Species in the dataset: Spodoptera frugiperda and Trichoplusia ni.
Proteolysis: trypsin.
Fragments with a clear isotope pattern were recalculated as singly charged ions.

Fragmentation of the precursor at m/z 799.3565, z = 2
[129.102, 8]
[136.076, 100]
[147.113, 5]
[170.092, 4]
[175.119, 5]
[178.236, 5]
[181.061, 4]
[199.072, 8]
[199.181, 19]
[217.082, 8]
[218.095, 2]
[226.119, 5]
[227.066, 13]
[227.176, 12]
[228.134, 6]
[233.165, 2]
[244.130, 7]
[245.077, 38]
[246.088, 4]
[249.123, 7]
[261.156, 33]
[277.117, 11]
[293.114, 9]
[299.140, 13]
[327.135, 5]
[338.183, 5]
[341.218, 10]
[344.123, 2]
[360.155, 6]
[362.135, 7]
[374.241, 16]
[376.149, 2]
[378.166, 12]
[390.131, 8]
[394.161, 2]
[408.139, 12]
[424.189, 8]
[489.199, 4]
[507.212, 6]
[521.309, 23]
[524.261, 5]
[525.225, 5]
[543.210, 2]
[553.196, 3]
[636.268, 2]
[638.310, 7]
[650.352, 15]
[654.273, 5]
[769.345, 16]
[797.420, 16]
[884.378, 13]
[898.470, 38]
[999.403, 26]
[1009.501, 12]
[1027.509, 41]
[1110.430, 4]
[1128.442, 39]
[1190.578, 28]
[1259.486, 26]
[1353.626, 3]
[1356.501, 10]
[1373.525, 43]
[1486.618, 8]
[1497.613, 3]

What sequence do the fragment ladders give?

Precursor neutral mass is 1596.698 Da (m/z 799.3565, charge state 2+).

y ions, from the C-terminus, starting at water plus a proton (19.018):
y1 147.113: +128.095 = K
y2 261.156: +114.043 = N
y3 374.241: +113.085 = L/I
y4 521.309: +147.068 = F
y5 650.352: +129.043 = E
y6 797.420: +147.068 = F
y7 898.470: +101.050 = T
y8 1027.509: +129.039 = E
y9 1190.578: +163.069 = Y
y10 1353.626: +163.048 = Y
Subtract the last y ion from the whole peptide (MH+): 244.08 = a gap (could be D + E, or M(+15.99) + P, in either order)

b series, read from the N-terminus, starting from a proton (1.007):
b2 245.077: +244.070 = a gap (could be D + E, or M(+15.99) + P, in either order)
b3 408.139: +163.062 = Y

Reading, N- to C-terminus: <244.070>YYETFEFLNK (unresolved stretches are given as masses). Leu and Ile weigh the same, so both are written L.

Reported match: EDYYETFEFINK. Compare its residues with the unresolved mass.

244.070 Da is ED, whose residues add up to 244.070.
The whole peptide comes to 1596.698 Da, against 1596.698 measured.

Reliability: 0.99
Identified fragments: 147.113: y1, 261.156: y2, 374.241: y3, 521.309: y4, 650.352: y5, 797.420: y6, 898.470: y7, 1027.509: y8, 1190.578: y9, 1353.626: y10, 245.077: b2, 408.139: b3, 129.102: y1-H2O, 244.130: y2-NH3, 1009.501: y8-H2O, 227.066: b2-H2O, 390.131: b3-H2O, 553.196: b4-H2O, 217.082: a2, 228.134: int. IN, 249.123: int. TF, 277.117: int. FE, 293.114: int. YE, 299.140: int. YY-CO, 327.135: int. YY, 360.155: int. ETF-H2O, 376.149: int. YET-H2O, 378.166: int. ETF, 394.161: int. YET, 424.189: int. FEF, 507.212: int. ETFE, 136.076: immonium Y